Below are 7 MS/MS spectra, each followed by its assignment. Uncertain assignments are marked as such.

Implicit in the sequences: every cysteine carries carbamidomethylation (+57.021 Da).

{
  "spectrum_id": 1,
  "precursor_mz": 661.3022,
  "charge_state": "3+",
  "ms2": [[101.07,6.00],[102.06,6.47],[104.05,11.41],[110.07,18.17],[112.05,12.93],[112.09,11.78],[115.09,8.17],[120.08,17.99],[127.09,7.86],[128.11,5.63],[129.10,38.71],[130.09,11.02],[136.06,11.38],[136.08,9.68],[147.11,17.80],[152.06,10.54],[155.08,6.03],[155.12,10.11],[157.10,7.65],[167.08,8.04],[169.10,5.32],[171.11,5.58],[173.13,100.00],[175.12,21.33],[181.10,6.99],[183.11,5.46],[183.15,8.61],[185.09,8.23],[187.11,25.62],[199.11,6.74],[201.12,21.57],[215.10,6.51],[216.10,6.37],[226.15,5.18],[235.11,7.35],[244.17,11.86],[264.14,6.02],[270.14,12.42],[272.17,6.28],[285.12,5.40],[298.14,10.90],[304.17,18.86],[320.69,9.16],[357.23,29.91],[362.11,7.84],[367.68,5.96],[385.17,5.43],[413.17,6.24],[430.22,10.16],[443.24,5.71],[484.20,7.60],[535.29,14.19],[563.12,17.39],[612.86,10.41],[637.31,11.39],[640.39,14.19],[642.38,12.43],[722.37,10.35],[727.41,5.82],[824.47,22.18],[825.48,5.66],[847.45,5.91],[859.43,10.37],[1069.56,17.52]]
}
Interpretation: SIDS[Phospho]IDAMPLHSSNTSVK
Conf.: low
Other candidates: S[Phospho]IDSIDAMPLHSSNTSVK [low]
Too few site-determining ions to place the modification firmly.
Peak labels (first sequence):
  173.13 a(2)
  129.10 y(1)-H2O
  201.12 b(2)
  110.07 imm(H)
  147.11 y(1)
  1069.56 y(10)
  535.29 y(10)++
  104.05 imm(M)
  130.09 y(1)-NH3
  298.14 b(3)-H2O
  859.43 y(8)
  722.37 y(7)
  430.22 y(8)++
  183.11 b(2)-H2O
  385.17 b(4)-H3PO4

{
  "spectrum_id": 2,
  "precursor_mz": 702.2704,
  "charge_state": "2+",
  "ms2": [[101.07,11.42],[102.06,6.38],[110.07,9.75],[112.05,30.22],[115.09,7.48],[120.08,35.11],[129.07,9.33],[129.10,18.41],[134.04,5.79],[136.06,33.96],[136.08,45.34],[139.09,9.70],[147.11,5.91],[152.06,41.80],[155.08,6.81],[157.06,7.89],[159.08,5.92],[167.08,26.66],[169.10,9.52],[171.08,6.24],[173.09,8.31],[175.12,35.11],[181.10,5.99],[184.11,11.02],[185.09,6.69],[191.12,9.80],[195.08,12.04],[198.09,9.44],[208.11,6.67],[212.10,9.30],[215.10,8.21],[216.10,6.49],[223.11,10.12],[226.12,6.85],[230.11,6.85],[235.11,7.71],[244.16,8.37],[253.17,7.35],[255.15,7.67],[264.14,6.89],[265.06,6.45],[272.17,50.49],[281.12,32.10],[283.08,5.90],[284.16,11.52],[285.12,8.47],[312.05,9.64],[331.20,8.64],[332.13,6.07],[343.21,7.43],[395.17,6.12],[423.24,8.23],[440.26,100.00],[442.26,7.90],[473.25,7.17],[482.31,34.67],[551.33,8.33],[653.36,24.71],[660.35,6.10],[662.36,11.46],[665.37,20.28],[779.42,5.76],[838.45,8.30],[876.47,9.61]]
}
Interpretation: FDS[Phospho]PNNS[Phospho]PLPR
Conf.: very high
Other candidates: none found
Calculated monoisotopic mass: 1402.5320 Da | Share of listed intensity explained: 24% | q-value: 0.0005
Peak labels:
  272.17 y(2)
  120.08 imm(F)
  175.12 y(1)
  482.31 y(4)
  665.37 y(6)-H3PO4
  876.47 y(8)-H3PO4
  551.33 y(5)-H3PO4
  235.11 a(2)
  255.15 y(2)-NH3
  332.13 b(3)-H3PO4
  779.42 y(7)-H3PO4

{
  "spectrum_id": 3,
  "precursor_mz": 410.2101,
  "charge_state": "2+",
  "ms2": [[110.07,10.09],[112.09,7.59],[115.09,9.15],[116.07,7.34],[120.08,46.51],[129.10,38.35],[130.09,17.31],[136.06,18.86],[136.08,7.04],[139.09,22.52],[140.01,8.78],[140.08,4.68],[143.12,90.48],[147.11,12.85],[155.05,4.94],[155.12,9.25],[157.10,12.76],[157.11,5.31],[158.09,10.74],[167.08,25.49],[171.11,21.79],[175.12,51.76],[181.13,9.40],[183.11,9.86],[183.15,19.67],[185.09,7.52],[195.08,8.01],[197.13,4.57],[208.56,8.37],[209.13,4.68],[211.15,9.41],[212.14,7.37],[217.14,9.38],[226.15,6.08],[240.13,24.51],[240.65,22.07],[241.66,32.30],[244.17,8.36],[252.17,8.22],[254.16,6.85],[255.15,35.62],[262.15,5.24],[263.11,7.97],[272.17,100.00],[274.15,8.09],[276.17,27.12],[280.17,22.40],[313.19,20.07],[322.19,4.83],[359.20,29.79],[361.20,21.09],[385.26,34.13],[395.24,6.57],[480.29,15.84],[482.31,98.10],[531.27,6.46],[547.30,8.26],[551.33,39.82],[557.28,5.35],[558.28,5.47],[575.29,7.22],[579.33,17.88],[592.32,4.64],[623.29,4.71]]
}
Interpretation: GLS[Phospho]PLPR
Conf.: moderate
Other candidates: GLS[Phospho]LPPR [very low]
The order of two neighbouring residues is in doubt.
Peak labels (first sequence):
  272.17 y(2)
  482.31 y(4)
  143.12 a(2)
  175.12 y(1)
  551.33 y(5)-H3PO4
  255.15 y(2)-NH3
  385.26 y(3)
  241.66 y(4)++
  276.17 y(5)-H3PO4++
  240.13 b(3)-H3PO4
  171.11 b(2)
  183.15 internal PL-CO
  158.09 y(1)-NH3
  211.15 internal PL
  112.09 imm(R-NH3)
  254.16 y(2)-H2O
  157.11 y(1)-H2O

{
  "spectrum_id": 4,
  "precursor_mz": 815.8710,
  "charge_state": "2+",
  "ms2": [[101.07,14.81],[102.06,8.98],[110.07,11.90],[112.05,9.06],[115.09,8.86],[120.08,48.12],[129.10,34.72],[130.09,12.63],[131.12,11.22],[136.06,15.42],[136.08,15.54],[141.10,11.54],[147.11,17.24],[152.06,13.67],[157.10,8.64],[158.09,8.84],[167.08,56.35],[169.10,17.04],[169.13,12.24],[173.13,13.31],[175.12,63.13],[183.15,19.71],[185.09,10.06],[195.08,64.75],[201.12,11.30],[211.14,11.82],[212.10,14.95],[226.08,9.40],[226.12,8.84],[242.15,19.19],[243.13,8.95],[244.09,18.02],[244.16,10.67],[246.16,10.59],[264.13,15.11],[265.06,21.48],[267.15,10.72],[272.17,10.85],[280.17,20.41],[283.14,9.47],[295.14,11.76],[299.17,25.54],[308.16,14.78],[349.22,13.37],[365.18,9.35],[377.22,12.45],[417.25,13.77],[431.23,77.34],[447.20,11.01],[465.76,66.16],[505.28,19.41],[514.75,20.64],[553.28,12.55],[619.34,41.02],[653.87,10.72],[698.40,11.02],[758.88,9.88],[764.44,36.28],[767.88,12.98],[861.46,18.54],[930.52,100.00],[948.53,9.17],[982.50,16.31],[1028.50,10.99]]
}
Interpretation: GAPS[Phospho]PLPS[Phospho]PHLLER
Conf.: high
Other candidates: none found
Calculated monoisotopic mass: 1629.7317 Da | Share of listed intensity explained: 30% | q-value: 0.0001
Peak labels:
  930.52 y(8)-H3PO4
  465.76 y(8)-H3PO4++
  175.12 y(1)
  764.44 y(6)
  514.75 y(8)++
  505.28 b(6)-H3PO4
  101.07 a(2)
  417.25 y(3)
  110.07 imm(H)
  295.14 b(4)-H3PO4
  1028.50 y(8)
  102.06 imm(E)
  158.09 y(1)-NH3
  226.12 b(3)

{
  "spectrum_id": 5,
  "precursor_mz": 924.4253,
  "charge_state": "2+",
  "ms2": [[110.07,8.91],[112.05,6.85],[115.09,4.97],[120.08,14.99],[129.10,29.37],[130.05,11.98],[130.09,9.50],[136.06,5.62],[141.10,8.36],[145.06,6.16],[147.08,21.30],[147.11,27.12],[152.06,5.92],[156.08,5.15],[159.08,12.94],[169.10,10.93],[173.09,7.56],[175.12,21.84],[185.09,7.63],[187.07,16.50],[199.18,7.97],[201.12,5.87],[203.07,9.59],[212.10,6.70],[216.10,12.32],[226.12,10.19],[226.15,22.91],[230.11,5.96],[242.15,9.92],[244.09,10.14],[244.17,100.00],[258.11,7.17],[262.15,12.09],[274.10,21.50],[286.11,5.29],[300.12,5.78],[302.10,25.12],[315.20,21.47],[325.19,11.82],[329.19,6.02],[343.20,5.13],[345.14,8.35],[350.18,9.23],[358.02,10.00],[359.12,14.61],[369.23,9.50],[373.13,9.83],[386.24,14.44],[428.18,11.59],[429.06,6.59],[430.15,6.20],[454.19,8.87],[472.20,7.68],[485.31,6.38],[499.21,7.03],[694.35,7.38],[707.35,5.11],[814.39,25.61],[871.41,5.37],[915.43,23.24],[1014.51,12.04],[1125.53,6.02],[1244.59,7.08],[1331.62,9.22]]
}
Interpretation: SDAATASTEVTPY[Phospho]LVSR
Conf.: very high
Other candidates: none found
Calculated monoisotopic mass: 1846.8350 Da | Share of listed intensity explained: 23% | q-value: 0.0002
Peak labels:
  814.39 y(6)
  915.43 y(7)
  175.12 y(1)
  274.10 b(3)
  262.15 y(2)
  1014.51 y(8)
  428.18 b(5)-H2O
  203.07 b(2)
  1331.62 y(11)
  345.14 b(4)
  258.11 internal DAA
  1244.59 y(10)
  499.21 b(6)-H2O
  1125.53 y(9)-H2O

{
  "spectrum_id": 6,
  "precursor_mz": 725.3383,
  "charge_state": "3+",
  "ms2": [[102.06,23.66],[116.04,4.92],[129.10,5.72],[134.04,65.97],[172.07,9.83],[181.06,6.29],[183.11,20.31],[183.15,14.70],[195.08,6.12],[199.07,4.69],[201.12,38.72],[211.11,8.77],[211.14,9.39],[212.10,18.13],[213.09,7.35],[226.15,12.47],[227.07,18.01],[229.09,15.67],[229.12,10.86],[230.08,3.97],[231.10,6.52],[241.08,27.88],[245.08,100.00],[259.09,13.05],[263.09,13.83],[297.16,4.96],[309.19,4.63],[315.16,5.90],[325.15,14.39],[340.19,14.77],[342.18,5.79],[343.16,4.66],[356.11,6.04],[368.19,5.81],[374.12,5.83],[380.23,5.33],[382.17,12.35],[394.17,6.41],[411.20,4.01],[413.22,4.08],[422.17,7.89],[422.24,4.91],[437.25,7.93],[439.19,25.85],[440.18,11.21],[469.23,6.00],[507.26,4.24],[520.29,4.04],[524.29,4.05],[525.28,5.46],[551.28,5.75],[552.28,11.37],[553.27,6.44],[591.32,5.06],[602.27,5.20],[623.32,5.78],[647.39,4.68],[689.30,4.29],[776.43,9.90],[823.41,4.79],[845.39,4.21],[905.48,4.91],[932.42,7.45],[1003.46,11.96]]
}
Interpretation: EVNGGLASGVAT[Phospho]PKPNPLEED
Conf.: high
Other candidates: none found
Calculated monoisotopic mass: 2172.9940 Da | Share of listed intensity explained: 73%
Peak labels:
  245.08 y(2)-H2O
  134.04 y(1)
  201.12 a(2)
  241.08 internal EE-H2O
  439.19 b(5)-H2O
  102.06 a(1)
  212.10 internal PN
  229.09 internal NGG
  340.19 internal PLE
  183.15 internal PL-CO
  325.15 b(3)-H2O
  263.09 y(2)
  259.09 internal EE
  226.15 internal PK
  382.17 b(4)-H2O
  552.28 b(6)-H2O
  440.18 b(5)-NH3
  229.12 b(2)
  172.07 internal NG
  211.14 internal PL
  211.11 b(2)-H2O
  437.25 internal PKPN
  231.10 internal EE-CO
  553.27 b(6)-NH3
  469.23 internal PLEE
  315.16 a(3)
  374.12 y(3)-H2O
  342.18 internal NGGL
  623.32 b(7)-H2O
  602.27 y(5)
  116.04 y(1)-H2O
  422.24 internal PNPL
  647.39 internal PKPNPL
  343.16 b(3)

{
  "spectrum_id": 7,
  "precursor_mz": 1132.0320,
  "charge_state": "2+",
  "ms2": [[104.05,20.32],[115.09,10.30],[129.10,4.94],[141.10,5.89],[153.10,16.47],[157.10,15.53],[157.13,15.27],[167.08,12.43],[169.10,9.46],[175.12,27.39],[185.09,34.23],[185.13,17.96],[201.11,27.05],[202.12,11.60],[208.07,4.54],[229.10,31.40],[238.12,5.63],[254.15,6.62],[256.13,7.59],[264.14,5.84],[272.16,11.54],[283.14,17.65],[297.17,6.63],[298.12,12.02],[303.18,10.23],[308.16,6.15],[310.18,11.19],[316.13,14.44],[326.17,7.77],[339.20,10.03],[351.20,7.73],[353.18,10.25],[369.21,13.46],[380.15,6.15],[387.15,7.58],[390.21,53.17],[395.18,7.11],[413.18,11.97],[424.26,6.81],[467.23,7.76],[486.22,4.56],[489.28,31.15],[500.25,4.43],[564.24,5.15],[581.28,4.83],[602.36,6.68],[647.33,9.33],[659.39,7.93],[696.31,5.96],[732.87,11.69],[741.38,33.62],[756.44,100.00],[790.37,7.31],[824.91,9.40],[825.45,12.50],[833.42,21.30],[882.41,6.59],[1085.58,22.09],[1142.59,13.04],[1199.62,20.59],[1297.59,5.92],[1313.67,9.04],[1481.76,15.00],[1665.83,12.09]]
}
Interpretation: AISPMPSPANGGPYS[Phospho]PGLVSQR
Conf.: very high
Other candidates: none found
Calculated monoisotopic mass: 2262.0504 Da | Share of listed intensity explained: 80%
Peak labels:
  756.44 y(7)
  390.21 y(3)
  185.09 internal SP
  741.38 y(15)-H3PO4++
  229.10 internal PM
  489.28 y(4)
  175.12 y(1)
  201.11 internal PM-CO
  1085.58 y(10)-H3PO4
  833.42 y(17)-H3PO4++
  1199.62 y(12)-H3PO4
  104.05 imm(M)
  185.13 b(2)
  283.14 internal PAN
  157.10 internal SP-CO
  157.13 a(2)
  1481.76 y(15)-H3PO4
  316.13 internal SPM
  369.21 b(4)
  1142.59 y(11)-H3PO4
  167.08 internal SP-H2O
  1665.83 y(17)-H3PO4
  298.12 internal SPM-H2O
  413.18 internal SPMP
  272.16 b(3)
  353.18 internal PSPA
  303.18 y(2)
  169.10 internal PA
  1313.67 y(13)-H3PO4
  659.39 y(6)
  467.23 internal PSPAN
  351.20 b(4)-H2O
  256.13 internal SPA
  790.37 y(15)++
  602.36 y(5)
  254.15 b(3)-H2O
  882.41 y(17)++
  1297.59 y(12)
  141.10 internal PA-CO
  238.12 internal SPA-H2O
  581.28 internal PMPSPA
  500.25 b(5)

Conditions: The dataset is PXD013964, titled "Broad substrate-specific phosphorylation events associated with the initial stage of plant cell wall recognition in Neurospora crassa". Taxon: Neurospora crassa. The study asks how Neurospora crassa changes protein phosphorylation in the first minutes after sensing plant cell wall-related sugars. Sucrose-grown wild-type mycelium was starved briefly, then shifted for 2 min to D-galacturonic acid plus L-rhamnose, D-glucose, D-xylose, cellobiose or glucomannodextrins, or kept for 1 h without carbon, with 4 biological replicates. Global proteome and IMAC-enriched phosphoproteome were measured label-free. For digestion, trypsin was used. The instrument used was Q Exactive.